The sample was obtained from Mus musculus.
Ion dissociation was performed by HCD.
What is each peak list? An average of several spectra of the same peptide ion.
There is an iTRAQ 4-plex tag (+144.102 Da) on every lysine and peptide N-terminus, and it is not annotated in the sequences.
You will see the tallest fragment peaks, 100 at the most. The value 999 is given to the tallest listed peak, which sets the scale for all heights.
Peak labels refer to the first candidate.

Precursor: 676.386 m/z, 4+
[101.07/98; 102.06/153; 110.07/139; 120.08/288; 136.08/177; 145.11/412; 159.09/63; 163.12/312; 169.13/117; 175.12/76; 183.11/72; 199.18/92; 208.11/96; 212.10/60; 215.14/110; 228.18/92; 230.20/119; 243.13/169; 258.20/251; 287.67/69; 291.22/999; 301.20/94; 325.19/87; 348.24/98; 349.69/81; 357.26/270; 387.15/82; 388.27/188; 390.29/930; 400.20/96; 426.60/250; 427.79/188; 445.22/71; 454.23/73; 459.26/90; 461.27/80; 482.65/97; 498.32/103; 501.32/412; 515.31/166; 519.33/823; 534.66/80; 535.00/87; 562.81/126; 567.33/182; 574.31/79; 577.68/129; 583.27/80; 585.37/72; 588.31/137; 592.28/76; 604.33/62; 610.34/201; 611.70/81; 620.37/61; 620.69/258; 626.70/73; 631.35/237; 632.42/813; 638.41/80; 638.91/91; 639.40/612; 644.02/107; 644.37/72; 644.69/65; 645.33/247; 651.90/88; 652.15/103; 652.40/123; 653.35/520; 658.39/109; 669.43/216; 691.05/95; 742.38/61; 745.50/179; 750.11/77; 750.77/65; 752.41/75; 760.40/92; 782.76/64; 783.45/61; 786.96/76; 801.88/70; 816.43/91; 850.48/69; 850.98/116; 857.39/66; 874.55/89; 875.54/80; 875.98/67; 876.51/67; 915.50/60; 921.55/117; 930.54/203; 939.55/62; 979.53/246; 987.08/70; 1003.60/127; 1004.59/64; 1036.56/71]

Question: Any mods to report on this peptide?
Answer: Yes, this peptide carries phosphorylation on T9.

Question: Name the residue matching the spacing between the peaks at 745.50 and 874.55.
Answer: The match is glutamate (E): gap 129.05, residue mass 129.04.

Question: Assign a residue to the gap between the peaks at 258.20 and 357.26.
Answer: Gap 99.06: valine (V), residue mass 99.07.

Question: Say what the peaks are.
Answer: 291.22 (y1), 390.29 (y2), 519.33 (y3), 632.42 (y4), 745.50 (y5), 874.55 (y6), 782.76 (y17³⁺), 258.20 (b1), 357.26 (b2), 427.79 (b5²⁺), 459.26 (b9³⁺), 850.48 (b12²⁺), 567.33 (b12³⁺), 610.34 (b13³⁺), 979.53 (b14²⁺), 653.35 (b14³⁺), 691.05 (b15³⁺), 501.32 (y3-H2O), 639.40 (b9-H3PO4²⁺), 930.54 (b14-H3PO4²⁺), 987.08 (b15-H3PO4²⁺), 230.20 (a1), 651.90 (precursor-H3PO4⁴⁺), 215.14 (internal-EI-CO), 243.13 (internal-EI), 325.19 (internal-VPQ), 387.15 (internal-QEE), 454.23 (internal-PVQE), 498.32 (internal-PQK), 583.27 (internal-PVQEE), 101.07 (Q immonium), 102.06 (E immonium), 145.11 (cleaved tag), 652.15 (precursor-H3PO4⁴⁺+i), 652.40 (precursor-H3PO4⁴⁺+2i), 850.98 (b12²⁺+i), 875.54 (y6+i)

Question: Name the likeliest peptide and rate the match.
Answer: IVPQKPSRT[Phospho]PVQEEIIEVK (prob. 0.85); else IVPQKPS[Phospho]RTPVQEEIIEVK (prob. 0.15)
The peaks do not settle the modification site.

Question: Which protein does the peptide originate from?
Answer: Titin (Ttn, A2ASS6), residues 10099 to 10117.